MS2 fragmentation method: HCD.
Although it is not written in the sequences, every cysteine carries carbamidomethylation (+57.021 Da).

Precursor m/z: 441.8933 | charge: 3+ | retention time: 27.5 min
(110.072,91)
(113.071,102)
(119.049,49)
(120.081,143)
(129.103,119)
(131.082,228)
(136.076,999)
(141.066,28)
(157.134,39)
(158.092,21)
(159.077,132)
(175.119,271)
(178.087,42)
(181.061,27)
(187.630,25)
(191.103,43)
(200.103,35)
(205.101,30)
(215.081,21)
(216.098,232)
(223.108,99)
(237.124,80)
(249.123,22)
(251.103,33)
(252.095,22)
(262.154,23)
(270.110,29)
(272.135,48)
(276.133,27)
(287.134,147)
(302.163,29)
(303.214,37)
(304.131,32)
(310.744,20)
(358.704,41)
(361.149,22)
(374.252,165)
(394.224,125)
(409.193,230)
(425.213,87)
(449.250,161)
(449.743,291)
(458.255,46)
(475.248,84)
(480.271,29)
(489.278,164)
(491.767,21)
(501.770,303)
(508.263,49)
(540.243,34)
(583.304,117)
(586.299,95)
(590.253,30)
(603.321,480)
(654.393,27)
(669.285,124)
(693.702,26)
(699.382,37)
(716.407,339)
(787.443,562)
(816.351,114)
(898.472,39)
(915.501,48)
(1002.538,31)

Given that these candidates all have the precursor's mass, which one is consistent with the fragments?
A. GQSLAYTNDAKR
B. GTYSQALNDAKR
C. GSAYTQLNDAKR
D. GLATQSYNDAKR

B, that is, GTYSQALNDAKR. Matched b and y ions per candidate: 7 for A, 17 for B, 10 for C and 7 for D.

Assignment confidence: 99%
Marked peaks: 136.076 Imm-Y, 787.443 y7, 603.321 y5, 716.407 y6, 501.770 y9^2+, 449.743 y8-NH3^2+, 175.119 y1, 216.098 int. SQ, 131.082 a2, 374.252 y3, 489.278 y4, 449.250 y8-H2O^2+, 287.134 int. SQA, 159.077 b2, 394.224 y7^2+, 583.304 y10^2+, 223.108 int. YS-CO, 586.299 y5-NH3, 915.501 y8, 458.255 y8^2+, 358.704 y6^2+, 898.472 y8-NH3, 699.382 y6-NH3, 303.214 y2, 200.103 int. QA, 251.103 int. YS, 304.131 b3-H2O, 1002.538 y9, 590.253 b6-H2O, 302.163 y5^2+, 141.066 b2-H2O, 187.630 y3^2+, 158.092 y1-NH3